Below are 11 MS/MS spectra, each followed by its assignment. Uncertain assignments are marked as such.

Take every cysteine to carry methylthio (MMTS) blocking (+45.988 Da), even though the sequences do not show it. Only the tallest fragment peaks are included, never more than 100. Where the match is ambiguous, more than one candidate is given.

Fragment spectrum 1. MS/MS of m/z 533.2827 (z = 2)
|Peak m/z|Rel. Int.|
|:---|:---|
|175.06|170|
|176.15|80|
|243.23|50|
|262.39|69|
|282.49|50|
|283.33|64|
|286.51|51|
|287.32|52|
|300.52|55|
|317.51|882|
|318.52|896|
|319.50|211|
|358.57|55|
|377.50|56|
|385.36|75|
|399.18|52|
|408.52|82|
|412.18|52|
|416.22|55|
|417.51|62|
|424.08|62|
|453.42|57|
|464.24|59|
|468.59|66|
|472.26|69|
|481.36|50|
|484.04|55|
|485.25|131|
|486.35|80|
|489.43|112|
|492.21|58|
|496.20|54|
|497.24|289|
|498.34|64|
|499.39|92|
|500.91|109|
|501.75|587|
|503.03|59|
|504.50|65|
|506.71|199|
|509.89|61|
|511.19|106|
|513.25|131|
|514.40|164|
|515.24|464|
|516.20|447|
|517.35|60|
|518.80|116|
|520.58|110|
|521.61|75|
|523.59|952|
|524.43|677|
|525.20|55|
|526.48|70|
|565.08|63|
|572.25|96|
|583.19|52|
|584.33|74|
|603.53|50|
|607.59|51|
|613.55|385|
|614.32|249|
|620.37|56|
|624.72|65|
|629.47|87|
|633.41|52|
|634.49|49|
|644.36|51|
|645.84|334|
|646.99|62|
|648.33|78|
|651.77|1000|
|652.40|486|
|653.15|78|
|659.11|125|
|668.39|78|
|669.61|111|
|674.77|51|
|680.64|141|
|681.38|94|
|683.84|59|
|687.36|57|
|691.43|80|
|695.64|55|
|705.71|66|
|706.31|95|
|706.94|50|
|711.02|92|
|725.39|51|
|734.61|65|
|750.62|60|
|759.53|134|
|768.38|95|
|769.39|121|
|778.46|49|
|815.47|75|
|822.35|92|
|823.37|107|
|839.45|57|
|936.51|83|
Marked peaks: none made
First choice: no confident match
Observed mass: 1064.551 Da

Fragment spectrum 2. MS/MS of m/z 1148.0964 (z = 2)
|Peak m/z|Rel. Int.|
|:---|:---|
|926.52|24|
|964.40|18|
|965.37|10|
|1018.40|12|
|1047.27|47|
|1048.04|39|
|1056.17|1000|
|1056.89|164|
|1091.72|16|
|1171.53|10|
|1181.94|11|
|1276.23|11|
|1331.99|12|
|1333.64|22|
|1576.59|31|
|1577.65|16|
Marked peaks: 964.40 = y8; 1333.64 = y11 +QQL; 1576.59 = y13 +NE; 1056.17 = y18^2; 1047.27 = y18-H2O^2; 965.37 = y8 isotope; 1577.65 = y13 isotope
First choice: LAPPLNINEQQLNDCVNIIK
Confidence in the match: high, 90%
Explained intensity: 79%
Source protein: Ornithine aminotransferase (BEMITA_LOCUS4368, A0A9P0A677)
Protein positions: 416-435
Observed mass: 2294.178 Da

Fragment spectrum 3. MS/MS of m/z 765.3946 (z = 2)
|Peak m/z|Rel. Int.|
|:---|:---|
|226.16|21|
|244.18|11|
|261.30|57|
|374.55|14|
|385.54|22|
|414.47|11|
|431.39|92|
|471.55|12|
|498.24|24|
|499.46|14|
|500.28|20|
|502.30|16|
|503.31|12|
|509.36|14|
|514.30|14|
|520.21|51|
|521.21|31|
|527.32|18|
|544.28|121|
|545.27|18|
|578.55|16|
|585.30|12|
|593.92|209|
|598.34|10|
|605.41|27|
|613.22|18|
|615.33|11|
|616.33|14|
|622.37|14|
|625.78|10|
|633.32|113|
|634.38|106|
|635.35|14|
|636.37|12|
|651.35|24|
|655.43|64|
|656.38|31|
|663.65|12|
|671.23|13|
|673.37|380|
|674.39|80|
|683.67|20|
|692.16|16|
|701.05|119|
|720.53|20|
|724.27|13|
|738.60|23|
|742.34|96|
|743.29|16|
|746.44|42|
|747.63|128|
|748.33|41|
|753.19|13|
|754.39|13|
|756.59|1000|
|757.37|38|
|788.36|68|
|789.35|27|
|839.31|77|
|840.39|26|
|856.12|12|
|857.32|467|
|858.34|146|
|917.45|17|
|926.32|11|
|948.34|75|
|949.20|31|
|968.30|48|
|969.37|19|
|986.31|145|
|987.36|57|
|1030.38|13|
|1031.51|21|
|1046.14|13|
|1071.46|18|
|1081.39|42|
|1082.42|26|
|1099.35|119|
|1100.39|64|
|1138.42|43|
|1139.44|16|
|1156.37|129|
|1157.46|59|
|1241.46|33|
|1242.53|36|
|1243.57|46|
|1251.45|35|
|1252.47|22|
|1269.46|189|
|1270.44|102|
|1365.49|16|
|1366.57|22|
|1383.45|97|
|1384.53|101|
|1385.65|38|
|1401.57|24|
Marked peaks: 261.30 = y2 +NK; 431.39 = y4 +GL; 544.28 = y5 +L; 673.37 = y6 +E; 788.36 = y7 +D; 593.92 = y10^2 +RLE; 651.35 = y11^2 +D; 701.05 = y12^2 +V; 500.28 = b4; 742.34 = b6 +LE; 857.32 = b7 +D; 986.31 = b8 +E; 1099.35 = b9 +L; 1156.37 = b10 +G; 1269.46 = b11 +L; 1383.45 = b12 +N; 655.43 = y6-H2O; 839.31 = b7-H2O; 968.30 = b8-H2O; 1081.39 = b9-H2O; 1138.42 = b10-H2O; 1251.45 = b11-H2O; 1366.57 = b12-NH3; 756.59 = parent-H2O^2; 545.27 = y5 isotope; 674.39 = y6 isotope; 743.29 = b6 isotope; 789.35 = y7 isotope; 858.34 = b7 isotope; 987.36 = b8 isotope; 1100.39 = b9 isotope; 1157.46 = b10 isotope; 1270.44 = b11 isotope; 1384.53 = b12 isotope
First choice: EVDRLEDELGLNK
Confidence in the match: very high, 99%
Explained intensity: 73%
Source protein: Tropomyosin (BEMITA_LOCUS3839, A0A9P0F0H2)
Protein positions: 252-264
Observed mass: 1528.775 Da

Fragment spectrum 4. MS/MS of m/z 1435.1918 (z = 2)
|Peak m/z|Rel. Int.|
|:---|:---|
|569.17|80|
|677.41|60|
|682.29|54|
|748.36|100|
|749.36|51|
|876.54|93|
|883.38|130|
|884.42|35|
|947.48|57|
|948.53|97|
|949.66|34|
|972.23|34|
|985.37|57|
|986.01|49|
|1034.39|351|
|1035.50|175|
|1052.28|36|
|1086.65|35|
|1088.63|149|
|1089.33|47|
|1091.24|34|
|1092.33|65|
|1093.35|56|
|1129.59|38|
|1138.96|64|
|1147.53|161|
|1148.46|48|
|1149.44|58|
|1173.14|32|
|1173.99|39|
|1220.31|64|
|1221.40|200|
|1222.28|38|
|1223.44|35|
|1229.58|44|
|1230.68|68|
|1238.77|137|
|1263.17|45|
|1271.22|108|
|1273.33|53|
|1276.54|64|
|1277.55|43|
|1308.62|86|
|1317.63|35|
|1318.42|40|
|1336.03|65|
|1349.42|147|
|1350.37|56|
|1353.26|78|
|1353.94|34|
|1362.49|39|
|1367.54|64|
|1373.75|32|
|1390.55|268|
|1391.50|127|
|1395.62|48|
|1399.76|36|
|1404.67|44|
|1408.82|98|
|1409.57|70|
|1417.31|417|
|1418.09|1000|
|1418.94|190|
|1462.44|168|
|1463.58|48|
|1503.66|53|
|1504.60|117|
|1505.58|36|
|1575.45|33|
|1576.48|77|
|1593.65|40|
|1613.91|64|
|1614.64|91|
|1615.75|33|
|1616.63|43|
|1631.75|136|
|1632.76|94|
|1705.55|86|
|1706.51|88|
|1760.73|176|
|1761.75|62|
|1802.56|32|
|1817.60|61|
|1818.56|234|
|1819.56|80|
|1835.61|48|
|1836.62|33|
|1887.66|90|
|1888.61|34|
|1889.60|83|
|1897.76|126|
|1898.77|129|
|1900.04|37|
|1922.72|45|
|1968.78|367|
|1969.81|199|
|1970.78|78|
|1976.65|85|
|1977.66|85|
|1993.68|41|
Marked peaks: 748.36 = y8; 947.48 = y10 +AQ; 1034.39 = y11 +S; 1147.53 = y12 +L; 1276.54 = y13 +E; 1390.55 = y14 +N; 1503.66 = y15 +L; 1631.75 = y16 +Q; 1760.73 = y17 +E; 1897.76 = y18 +H; 1968.78 = y19 +A; 1271.22 = y24^2; 972.23 = b9; 1593.65 = b14; 1835.61 = b16 +EL; 1922.72 = b17 +S; 1993.68 = b18 +A; 1614.64 = y16-NH3; 569.17 = b5-NH3; 682.29 = b6-NH3; 883.38 = b8-H2O; 1091.24 = b10-H2O; 1092.33 = b10-NH3; 1220.31 = b11-H2O; 1221.40 = b11-NH3; 1349.42 = b12-NH3; 1462.44 = b13-NH3; 1576.48 = b14-NH3; 1705.55 = b15-NH3; 1817.60 = b16-H2O; 1976.65 = b18-NH3; 749.36 = y8 isotope; 884.42 = b8-H2O isotope; 1035.50 = y11 isotope; 1093.35 = b10-NH3 isotope; 1148.46 = y12 isotope; 1222.28 = b11-NH3 isotope; 1277.55 = y13 isotope; 1350.37 = b12-NH3 isotope; 1391.50 = y14 isotope; 1463.58 = b13-NH3 isotope; 1615.75 = y16-NH3 isotope; 1632.76 = y16 isotope; 1706.51 = b15-NH3 isotope; 1761.75 = y17 isotope; 1836.62 = b16 isotope; 1898.77 = y18 isotope; 1969.81 = y19 isotope; 1977.66 = b18-NH3 isotope
First choice: QAEQELSDAHEQLNELSAQATSISAAK
Confidence in the match: very high, 99%
Explained intensity: 52%
Source protein: Myosin heavy chain, muscle (BEMITA_LOCUS1370, A0A9P0A0Z4)
Protein positions: 1703-1729
Observed mass: 2868.369 Da

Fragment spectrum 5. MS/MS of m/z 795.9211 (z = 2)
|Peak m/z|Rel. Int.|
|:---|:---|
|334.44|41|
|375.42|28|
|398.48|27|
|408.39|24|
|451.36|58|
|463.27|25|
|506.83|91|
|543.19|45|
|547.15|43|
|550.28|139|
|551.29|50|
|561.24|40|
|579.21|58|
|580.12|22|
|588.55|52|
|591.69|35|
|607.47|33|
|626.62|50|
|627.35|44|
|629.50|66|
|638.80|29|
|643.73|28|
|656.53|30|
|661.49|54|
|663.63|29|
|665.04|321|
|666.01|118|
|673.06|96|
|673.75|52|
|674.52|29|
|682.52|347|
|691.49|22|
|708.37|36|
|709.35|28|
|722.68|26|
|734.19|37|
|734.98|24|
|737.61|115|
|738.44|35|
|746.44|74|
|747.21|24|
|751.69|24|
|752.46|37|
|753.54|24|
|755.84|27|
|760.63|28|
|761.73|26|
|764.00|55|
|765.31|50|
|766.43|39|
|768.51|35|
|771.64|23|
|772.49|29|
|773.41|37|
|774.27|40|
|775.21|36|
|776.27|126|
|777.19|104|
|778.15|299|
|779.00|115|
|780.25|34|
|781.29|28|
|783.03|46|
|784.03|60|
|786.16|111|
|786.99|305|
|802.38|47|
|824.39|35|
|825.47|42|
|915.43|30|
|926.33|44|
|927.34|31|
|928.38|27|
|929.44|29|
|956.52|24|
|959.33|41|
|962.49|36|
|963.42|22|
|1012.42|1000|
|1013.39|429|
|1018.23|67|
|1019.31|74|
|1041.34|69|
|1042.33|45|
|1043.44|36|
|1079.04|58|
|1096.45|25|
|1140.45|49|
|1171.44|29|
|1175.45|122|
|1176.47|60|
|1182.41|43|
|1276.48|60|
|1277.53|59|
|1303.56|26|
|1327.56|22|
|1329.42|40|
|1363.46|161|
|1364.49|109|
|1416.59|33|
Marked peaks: 550.28 = y4; 665.04 = y5 +D; 802.38 = y6 +H; 915.43 = y7 +L; 1012.42 = y8 +P; 506.83 = y8^2; 1175.45 = y9 +Y; 1276.48 = y10 +T; 1363.46 = y11 +S; 682.52 = y11^2; 579.21 = b5; 926.33 = b8 +PLH; 1041.34 = b9 +D; 1140.45 = b10 +V; 1303.56 = b11 +Y; 1416.59 = b12 +I; 561.24 = b5-H2O; 786.99 = parent-H2O^2; 551.29 = y4 isotope; 580.12 = b5 isotope; 666.01 = y5 isotope; 927.34 = b8 isotope; 1013.39 = y8 isotope; 1042.33 = b9 isotope; 1176.47 = y9 isotope; 1277.53 = y10 isotope; 1364.49 = y11 isotope
First choice: VQSTYPLHDVYIR
Confidence in the match: very high, 99%
Explained intensity: 53%
Observed mass: 1589.828 Da

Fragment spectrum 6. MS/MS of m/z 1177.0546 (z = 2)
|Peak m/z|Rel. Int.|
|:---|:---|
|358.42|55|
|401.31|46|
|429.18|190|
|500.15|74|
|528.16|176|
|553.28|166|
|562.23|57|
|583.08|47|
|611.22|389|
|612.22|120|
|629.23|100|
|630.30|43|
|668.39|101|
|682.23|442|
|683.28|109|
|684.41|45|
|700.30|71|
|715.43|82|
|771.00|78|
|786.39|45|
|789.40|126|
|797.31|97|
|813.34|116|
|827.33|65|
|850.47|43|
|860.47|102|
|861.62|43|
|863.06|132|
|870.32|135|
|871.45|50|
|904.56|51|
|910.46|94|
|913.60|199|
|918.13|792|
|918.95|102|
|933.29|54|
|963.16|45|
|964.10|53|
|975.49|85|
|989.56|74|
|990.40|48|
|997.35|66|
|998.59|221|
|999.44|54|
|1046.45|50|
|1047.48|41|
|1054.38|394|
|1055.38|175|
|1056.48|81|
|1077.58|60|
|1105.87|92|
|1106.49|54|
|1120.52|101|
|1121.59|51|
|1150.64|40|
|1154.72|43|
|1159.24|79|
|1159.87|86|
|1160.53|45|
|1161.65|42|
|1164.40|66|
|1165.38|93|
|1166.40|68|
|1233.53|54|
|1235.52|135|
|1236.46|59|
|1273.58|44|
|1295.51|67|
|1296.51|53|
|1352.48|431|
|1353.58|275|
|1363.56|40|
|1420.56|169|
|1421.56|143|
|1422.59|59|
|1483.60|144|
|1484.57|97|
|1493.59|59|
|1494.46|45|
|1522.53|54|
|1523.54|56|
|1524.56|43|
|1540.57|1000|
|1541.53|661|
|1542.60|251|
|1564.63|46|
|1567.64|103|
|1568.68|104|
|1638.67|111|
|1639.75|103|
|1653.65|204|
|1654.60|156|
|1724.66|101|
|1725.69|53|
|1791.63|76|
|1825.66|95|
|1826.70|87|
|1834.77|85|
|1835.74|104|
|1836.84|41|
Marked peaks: 553.28 = y4; 668.39 = y5 +D; 797.31 = y6 +E; 910.46 = y7 +L; 997.35 = y8 +S; 1054.38 = y9 +G; 1295.51 = y11 +LQ; 1352.48 = y12 +G; 1483.60 = y13 +M; 1540.57 = y14 +G; 771.00 = y14^2; 1653.65 = y15 +I; 827.33 = y15^2; 1724.66 = y16 +A; 863.06 = y16^2; 1825.66 = y17 +T; 913.60 = y17^2; 998.59 = y19^2 +AV; 429.18 = b4; 528.16 = b5 +V; 629.23 = b6 +T; 700.30 = b7 +A; 813.34 = b8 +I; 870.32 = b9 +G; 1164.40 = y10-H2O; 1165.38 = y10-NH3; 1522.53 = y14-H2O; 1523.54 = y14-NH3; 611.22 = b6-H2O; 682.23 = b7-H2O; 500.15 = a5; 630.30 = b6 isotope; 871.45 = b9 isotope; 1055.38 = y9 isotope; 1166.40 = y10-NH3 isotope; 1296.51 = y11 isotope; 1353.58 = y12 isotope; 1484.57 = y13 isotope; 1524.56 = y14-NH3 isotope; 1541.53 = y14 isotope; 1654.60 = y15 isotope; 1725.69 = y16 isotope; 1826.70 = y17 isotope
First choice: (pyro)-QMDAVTAIGMGLQGSLEDQLHR
Confidence in the match: high, 90%
Explained intensity: 60%
Source protein: Alpha-actinin, sarcomeric (BEMITA_LOCUS5431, A0A9P0A885)
Protein positions: 429-450
Observed mass: 2352.095 Da

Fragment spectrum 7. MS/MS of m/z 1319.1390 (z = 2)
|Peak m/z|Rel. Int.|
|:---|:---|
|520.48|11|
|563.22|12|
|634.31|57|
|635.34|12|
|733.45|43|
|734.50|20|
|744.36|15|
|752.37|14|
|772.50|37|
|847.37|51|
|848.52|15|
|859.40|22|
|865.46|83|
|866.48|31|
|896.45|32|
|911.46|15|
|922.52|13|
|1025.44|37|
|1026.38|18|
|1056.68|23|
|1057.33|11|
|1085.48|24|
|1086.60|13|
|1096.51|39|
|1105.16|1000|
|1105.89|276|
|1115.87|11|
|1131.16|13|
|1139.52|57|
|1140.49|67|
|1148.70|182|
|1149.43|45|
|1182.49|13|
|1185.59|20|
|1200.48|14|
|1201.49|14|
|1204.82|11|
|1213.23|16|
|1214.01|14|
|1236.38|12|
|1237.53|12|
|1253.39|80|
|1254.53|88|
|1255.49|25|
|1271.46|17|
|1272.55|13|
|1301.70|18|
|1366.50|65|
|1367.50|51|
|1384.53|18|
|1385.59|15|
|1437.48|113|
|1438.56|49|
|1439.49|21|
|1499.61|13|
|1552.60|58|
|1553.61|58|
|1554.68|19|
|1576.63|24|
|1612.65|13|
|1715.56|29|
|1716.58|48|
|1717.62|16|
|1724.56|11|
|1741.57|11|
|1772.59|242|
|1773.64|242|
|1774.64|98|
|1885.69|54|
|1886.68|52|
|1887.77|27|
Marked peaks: 634.31 = y5; 733.45 = y6 +V; 896.45 = y7 +Y; 1025.44 = y8 +E; 1139.52 = y9 +N; 1253.39 = y10 +N; 1437.48 = y12 +AL; 1552.60 = y13 +D; 1715.56 = y14 +Y; 1772.59 = y15 +G; 1885.69 = y16 +I; 1056.68 = y18^2 +PE; 1105.16 = y19^2 +P; 1148.70 = y20^2 +S; 865.46 = b8; 1085.48 = b10 +GY; 847.37 = b8-H2O; 1254.53 = b12-NH3; 635.34 = y5 isotope; 734.50 = y6 isotope; 848.52 = b8-H2O isotope; 866.48 = b8 isotope; 1026.38 = y8 isotope; 1086.60 = b10 isotope; 1255.49 = b12-NH3 isotope; 1438.56 = y12 isotope; 1553.61 = y13 isotope; 1773.64 = y15 isotope
First choice: VLESPPEIGYDALNNEYVNMIEK
Confidence in the match: very high, 99%
Explained intensity: 68%
Source protein: Heat shock protein 60 (BEMITA_LOCUS8461, A0A7S5HG04)
Protein positions: 492-514
Observed mass: 2636.263 Da

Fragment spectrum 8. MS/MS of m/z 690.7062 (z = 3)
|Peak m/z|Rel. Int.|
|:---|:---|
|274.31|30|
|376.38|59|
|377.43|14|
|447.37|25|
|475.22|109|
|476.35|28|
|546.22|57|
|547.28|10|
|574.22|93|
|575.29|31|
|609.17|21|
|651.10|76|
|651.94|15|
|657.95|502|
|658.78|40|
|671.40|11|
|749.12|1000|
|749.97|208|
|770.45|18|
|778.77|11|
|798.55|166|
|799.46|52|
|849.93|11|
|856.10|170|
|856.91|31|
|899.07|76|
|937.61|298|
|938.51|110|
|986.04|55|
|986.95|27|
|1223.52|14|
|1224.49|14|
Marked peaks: 274.31 = y2 +VR; 651.10 = y11^2; 749.12 = y13^2 +PV; 798.55 = y14^2 +V; 856.10 = y15^2 +D; 937.61 = y16^2 +Y; 986.04 = y17^2 +P; 657.95 = y17^3; 475.22 = b4; 574.22 = b5 +V; 899.07 = b16^2; 447.37 = a4; 546.22 = a5; 476.35 = b4 isotope; 575.29 = b5 isotope
First choice: VPYDVPVPRPYVGEVEVR
Confidence in the match: high, 90%
Explained intensity: 80%
Source protein: Uncharacterized protein (BEMITA_LOCUS3597, A0A9P0EYA5)
Protein positions: 239-256
Observed mass: 2069.097 Da

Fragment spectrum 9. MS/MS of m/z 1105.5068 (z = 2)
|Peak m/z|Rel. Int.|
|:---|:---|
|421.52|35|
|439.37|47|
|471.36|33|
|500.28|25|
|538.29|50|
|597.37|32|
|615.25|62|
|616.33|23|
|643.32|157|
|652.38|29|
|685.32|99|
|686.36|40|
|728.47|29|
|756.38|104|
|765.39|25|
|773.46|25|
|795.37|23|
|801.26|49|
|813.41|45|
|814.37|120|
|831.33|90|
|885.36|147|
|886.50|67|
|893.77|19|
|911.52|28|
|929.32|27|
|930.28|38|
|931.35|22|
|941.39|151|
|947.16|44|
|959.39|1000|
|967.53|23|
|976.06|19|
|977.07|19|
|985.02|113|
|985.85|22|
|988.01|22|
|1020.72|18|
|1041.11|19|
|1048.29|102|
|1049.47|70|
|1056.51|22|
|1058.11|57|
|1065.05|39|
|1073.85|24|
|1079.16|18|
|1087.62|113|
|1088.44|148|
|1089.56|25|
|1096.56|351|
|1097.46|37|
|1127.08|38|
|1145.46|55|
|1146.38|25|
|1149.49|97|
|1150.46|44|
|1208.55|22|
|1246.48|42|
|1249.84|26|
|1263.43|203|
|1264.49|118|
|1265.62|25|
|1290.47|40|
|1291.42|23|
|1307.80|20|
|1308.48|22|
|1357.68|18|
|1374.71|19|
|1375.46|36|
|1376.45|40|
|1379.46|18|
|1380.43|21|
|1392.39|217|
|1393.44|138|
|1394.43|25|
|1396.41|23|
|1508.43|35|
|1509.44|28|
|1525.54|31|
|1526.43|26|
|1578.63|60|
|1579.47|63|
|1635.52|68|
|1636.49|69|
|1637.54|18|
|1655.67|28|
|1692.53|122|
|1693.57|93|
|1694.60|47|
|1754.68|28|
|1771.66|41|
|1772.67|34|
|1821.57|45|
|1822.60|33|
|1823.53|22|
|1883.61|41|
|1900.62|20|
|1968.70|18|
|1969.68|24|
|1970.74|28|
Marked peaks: 538.29 = y4; 685.32 = y5 +F; 814.37 = y6 +E; 885.36 = y7 +A; 1048.29 = y8 +Y; 1149.49 = y9 +T; 1263.43 = y10 +N; 1392.39 = y11 +E; 1578.63 = y12 +W; 1635.52 = y13 +G; 1692.53 = y14 +G; 1821.57 = y15 +E; 985.02 = y16^2 +F; 947.16 = b8; 1396.41 = b12; 1525.54 = b13 +E; 1771.66 = b15 +FV; 1900.62 = b16 +E; 1246.48 = y10-NH3; 1375.46 = y11-NH3; 500.28 = b4-H2O; 615.25 = b6-NH3; 801.26 = b7-NH3; 929.32 = b8-H2O; 930.28 = b8-NH3; 1145.46 = b10-NH3; 1308.48 = b11-NH3; 1379.46 = b12-NH3; 1508.43 = b13-NH3; 1655.67 = b14-NH3; 1754.68 = b15-NH3; 1883.61 = b16-NH3; 1096.56 = parent-H2O^2; 616.33 = b6-NH3 isotope; 686.36 = y5 isotope; 886.50 = y7 isotope; 931.35 = b8-NH3 isotope; 1049.47 = y8 isotope; 1146.38 = b10-NH3 isotope; 1150.46 = y9 isotope; 1264.49 = y10 isotope; 1393.44 = y11 isotope; 1509.44 = b13-NH3 isotope; 1526.43 = b13 isotope; 1579.47 = y12 isotope; 1636.49 = y13 isotope; 1693.57 = y14 isotope; 1772.67 = b15 isotope; 1822.60 = y15 isotope
First choice: QLFEGGWENTYAEFVEYK
Confidence in the match: very high, 99%
Explained intensity: 53%
Source protein: Troponin T (BEMITA_LOCUS5812, A0A9P0C9B1)
Protein positions: 262-279
Observed mass: 2208.999 Da

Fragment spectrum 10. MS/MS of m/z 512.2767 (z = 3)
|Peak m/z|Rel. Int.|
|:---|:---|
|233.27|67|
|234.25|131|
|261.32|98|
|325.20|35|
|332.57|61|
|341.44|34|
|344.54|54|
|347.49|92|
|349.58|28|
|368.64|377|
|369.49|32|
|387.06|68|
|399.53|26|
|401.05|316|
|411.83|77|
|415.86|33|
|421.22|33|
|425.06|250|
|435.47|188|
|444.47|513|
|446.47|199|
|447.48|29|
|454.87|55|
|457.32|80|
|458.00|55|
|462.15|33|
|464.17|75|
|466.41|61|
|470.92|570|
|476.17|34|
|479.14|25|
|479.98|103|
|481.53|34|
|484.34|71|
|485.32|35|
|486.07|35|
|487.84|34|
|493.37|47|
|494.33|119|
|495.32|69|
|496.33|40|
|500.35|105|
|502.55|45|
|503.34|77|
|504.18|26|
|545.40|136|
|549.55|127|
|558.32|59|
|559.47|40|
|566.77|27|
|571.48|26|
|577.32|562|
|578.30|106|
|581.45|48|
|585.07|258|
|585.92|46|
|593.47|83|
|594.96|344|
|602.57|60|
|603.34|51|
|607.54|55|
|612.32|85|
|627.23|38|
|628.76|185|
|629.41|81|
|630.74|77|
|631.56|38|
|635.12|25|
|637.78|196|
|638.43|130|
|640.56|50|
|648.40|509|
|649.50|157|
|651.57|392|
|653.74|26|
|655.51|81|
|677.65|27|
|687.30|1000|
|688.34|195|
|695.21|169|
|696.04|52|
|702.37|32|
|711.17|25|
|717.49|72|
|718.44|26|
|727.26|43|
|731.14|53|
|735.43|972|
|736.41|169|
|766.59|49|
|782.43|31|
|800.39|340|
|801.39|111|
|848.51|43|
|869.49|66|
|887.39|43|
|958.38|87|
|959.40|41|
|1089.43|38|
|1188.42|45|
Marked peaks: 234.25 = y2 +SK; 347.49 = y3 +L; 446.47 = y4 +V; 577.32 = y5 +M; 648.40 = y6 +A; 735.43 = y7 +S; 368.64 = y7^2; 848.51 = y8 +I; 425.06 = y8^2; 637.78 = y12^2; 261.32 = b2 +IF; 558.32 = b5 +APE; 687.30 = b6 +E; 800.39 = b7 +I; 401.05 = b7^2; 887.39 = b8 +S; 444.47 = b8^2; 958.38 = b9 +A; 479.98 = b9^2; 594.96 = b11^2 +MV; 651.57 = b12^2 +L; 695.21 = b13^2 +S; 593.47 = y11-H2O^2; 435.47 = b8-H2O^2; 470.92 = b9-H2O^2; 233.27 = a2; 447.48 = y4 isotope; 578.30 = y5 isotope; 649.50 = y6 isotope; 688.34 = b6 isotope; 736.41 = y7 isotope; 801.39 = b7 isotope; 959.40 = b9 isotope
First choice: IFAPEEISAMVLSK
Confidence in the match: very high, 99%
Explained intensity: 69%
Observed mass: 1533.808 Da

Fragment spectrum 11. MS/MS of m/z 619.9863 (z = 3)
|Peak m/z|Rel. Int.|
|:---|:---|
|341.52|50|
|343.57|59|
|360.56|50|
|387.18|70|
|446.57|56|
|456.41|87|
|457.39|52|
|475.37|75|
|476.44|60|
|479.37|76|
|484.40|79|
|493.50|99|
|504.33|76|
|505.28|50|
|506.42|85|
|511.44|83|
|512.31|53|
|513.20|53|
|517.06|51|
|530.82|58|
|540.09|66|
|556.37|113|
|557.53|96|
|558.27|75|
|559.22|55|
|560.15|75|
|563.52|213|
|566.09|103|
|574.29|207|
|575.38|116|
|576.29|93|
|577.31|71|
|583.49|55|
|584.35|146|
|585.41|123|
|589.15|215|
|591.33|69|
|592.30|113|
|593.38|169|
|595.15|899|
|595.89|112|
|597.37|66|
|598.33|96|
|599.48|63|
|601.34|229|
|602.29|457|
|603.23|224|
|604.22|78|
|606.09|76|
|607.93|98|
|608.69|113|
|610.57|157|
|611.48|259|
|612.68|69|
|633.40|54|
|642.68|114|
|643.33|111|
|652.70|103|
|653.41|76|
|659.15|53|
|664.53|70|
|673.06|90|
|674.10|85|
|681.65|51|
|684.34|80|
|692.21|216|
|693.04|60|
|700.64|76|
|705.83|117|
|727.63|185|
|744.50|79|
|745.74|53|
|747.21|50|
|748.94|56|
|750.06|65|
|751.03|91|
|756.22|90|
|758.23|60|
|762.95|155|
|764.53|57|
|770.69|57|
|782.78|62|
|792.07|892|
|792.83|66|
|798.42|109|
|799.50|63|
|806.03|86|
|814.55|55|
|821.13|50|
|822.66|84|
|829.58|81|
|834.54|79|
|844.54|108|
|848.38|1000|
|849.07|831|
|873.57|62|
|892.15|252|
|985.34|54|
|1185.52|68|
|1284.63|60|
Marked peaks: 475.37 = y5; 574.29 = y6 +V; 744.50 = y8 +AV; 873.57 = y9 +E; 456.41 = b5; 684.34 = b7 +EV; 985.34 = b10 +ETA; 493.50 = b10^2; 1185.52 = b12 +EA; 593.38 = b12^2; 1284.63 = b13 +V; 642.68 = b13^2; 692.21 = b14^2 +V; 792.07 = b16^2 +QA; 848.38 = b17^2 +I; 892.15 = b18^2 +S; 556.37 = y6-H2O; 584.35 = b12-H2O^2
First choice: AEAAIEVETAEAVVQAISG
Confidence in the match: high, 90%
Explained intensity: 29%
Source protein: F-ATPase delta subunit (BEMITA_LOCUS11406, A0A9P0AJM8)
Protein positions: 145-163
Observed mass: 1856.937 Da

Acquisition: Organism of origin: Bemisia tabaci. Adults ground in liquid nitrogen, TCA-acetone precipitation, urea solubilisation, DTT reduction, MMTS blocking, trypsin digestion, SPE desalting; nanoLC C18 on LTQ Orbitrap Velos, top-10 DDA, triplicate injections with blanks. The sample: material: whole adult insects; medium: cotton seedlings. The proteins had been digested by trypsin. Analysis was carried out on LTQ Orbitrap Velos. Fragments were measured at unit resolution, so match them within 0.5 m/z.